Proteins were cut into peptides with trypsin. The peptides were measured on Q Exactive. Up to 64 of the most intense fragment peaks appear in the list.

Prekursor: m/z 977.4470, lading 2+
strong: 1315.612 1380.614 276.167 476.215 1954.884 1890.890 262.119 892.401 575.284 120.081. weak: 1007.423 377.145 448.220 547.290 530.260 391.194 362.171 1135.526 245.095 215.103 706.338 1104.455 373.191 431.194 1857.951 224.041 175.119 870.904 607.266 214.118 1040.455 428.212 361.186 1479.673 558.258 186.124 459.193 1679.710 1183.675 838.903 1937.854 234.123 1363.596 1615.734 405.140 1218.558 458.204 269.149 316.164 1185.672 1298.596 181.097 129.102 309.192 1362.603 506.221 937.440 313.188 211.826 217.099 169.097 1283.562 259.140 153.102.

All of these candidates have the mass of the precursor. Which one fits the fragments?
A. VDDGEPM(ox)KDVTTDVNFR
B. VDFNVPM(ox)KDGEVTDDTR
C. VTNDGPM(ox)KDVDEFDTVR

Choice B (VDFNVPM(ox)KDGEVTDDTR). Matched fragment ions of the b and y series: 2 for A, 13 for B and 1 for C.

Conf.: 99%
Ion assignments:
ion	m/z
y1	175.12
y2	276.17
y3	391.19
y4	506.22
y5	607.27
y6	706.34
y8	892.40
y9	1007.42
y10	1135.53
b2	215.10
b3	362.17
b4	476.22
b5	575.28
y2-NH3	259.14
y11-CH4SO	1218.56
y12-CH4SO	1315.61
b4-H2O	458.20
b4-NH3	459.19
b5-NH3	558.26
a4	448.22
a5	547.29
int(FNV)	361.19
int(PM(ox)K)	373.19
int(DFN)	377.15
Imm-F	120.08